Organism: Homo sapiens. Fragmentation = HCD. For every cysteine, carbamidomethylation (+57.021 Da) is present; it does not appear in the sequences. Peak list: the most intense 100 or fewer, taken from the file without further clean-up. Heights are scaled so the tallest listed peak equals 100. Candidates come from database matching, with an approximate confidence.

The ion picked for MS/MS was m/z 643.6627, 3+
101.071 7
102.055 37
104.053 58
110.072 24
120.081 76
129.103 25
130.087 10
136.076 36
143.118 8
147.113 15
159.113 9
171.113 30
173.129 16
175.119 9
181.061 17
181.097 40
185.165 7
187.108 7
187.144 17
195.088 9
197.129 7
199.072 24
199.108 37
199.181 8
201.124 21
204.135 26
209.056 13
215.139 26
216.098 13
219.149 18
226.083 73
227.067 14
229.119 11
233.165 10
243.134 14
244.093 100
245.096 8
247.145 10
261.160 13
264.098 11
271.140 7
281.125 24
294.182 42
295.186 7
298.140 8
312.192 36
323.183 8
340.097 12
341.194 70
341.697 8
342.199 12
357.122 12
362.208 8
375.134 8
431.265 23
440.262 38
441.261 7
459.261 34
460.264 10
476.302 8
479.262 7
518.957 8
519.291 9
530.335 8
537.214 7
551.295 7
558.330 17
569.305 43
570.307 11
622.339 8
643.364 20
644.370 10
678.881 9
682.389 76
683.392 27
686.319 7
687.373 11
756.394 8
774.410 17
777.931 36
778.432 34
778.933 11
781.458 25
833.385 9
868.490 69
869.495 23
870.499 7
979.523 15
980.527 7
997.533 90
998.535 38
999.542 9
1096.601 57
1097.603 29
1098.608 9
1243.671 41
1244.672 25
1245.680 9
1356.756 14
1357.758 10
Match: ENMPTLFVESVLEVHGK
Estimated confidence: 0.99
Runners-up: n/a
Mass error: -2.6 ppm | Matched intensity: 85% | Cleavages seen: 14 of 16 | Species: Homo sapiens | Precursor neutral mass: 1927.966 Da
Marked peaks: 102.055 (a1); 104.053 (imm M); 110.072 (imm H); 120.081 (imm F); 129.103 (y1-H2O); 130.087 (y1-NH3); 147.113 (y1); 171.113 (int(PT-CO)); 181.097 (int(PT-H2O)); 187.108 (y2-NH3); 187.144 (int(TL-CO)); 195.088 (int(HG)); 197.129 (int(TL-H2O)); 199.108 (int(PT)); 201.124 (int(VE-CO)); 204.135 (y2); 215.139 (int(TL)); 216.098 (a2); 219.149 (int(FV-CO)); 226.083 (b2-H2O); 227.067 (b2-NH3); 229.119 (int(VE)); 233.165 (int(LF-CO)); 243.134 (int(LE)); 244.093 (b2); 245.096 (b2 isotope); 247.145 (int(FV)); 261.160 (int(LF)); 294.182 (int(PTL-H2O)); 295.186 (int(PTL-H2O) isotope); 312.192 (int(PTL)); 323.183 (y3-H2O); 341.194 (y3); 342.199 (y3 isotope); 357.122 (b3-H2O); 362.208 (int(TLF)); 375.134 (b3); 440.262 (y4); 441.261 (y4 isotope); 459.261 (int(PTLF)); 460.264 (int(PTLF) isotope); 479.262 (int(LEVH)); 518.957 (y14+++); 519.291 (y14+++ isotope); 551.295 (y5-H2O); 558.330 (int(PTLFV)); 569.305 (y5); 570.307 (y5 isotope); 622.339 (y11++); 678.881 (y12++); 682.389 (y6); 683.392 (y6 isotope); 686.319 (b6); 687.373 (int(PTLFVE)); 777.931 (y14++); 778.432 (y14++ isotope); 778.933 (y14++ 2nd isotope); 781.458 (y7); 833.385 (b7); 868.490 (y8); 869.495 (y8 isotope); 870.499 (y8 2nd isotope); 979.523 (y9-H2O); 980.527 (y9-H2O isotope); 997.533 (y9); 998.535 (y9 isotope); 999.542 (y9 2nd isotope); 1096.601 (y10); 1097.603 (y10 isotope); 1098.608 (y10 2nd isotope); 1243.671 (y11); 1244.672 (y11 isotope); 1245.680 (y11 2nd isotope); 1356.756 (y12); 1357.758 (y12 isotope)